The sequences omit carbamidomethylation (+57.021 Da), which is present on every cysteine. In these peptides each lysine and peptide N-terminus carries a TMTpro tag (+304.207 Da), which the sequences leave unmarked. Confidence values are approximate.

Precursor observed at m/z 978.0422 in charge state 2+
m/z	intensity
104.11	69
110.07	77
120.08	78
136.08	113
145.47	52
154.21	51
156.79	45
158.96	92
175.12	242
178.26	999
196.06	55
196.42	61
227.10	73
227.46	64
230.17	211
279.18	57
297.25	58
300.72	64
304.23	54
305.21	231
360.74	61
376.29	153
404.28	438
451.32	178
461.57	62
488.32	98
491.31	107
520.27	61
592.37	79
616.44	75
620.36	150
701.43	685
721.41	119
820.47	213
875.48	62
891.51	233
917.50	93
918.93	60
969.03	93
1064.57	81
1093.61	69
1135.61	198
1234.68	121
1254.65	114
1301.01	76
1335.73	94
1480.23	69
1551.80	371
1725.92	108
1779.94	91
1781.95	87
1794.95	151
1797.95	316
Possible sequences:
1. VSETVAFTDVNSILR, probability 99%
Bond coverage: 10 of 14
Protein match: Bifunctional glutamate/proline--tRNA ligase (Eprs1, Q8CGC7)
Residues: 42-56
Taxon: Mus musculus
Measured neutral mass: 1954.070 Da
Explained peaks: 175.12 y1, 488.32 y4, 701.43 y6, 917.50 y8, 1064.57 y9, 1135.61 y10, 1234.68 y11, 1335.73 y12, 1551.80 y14, 404.28 b1, 491.31 b2, 620.36 b3, 721.41 b4, 820.47 b5, 891.51 b6, 1254.65 b9, 376.29 a1, 592.37 a3, 969.03 precursor-H2O++, 120.08 imm. F, 305.21 whole tag

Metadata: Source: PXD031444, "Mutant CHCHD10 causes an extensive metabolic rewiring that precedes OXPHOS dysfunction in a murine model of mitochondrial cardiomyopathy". The sample derives from Mus musculus. Sample details: material: heart. Digestion enzyme: trypsin. The measurements used Orbitrap Fusion Lumos as the mass spectrometer and HCD for fragmentation.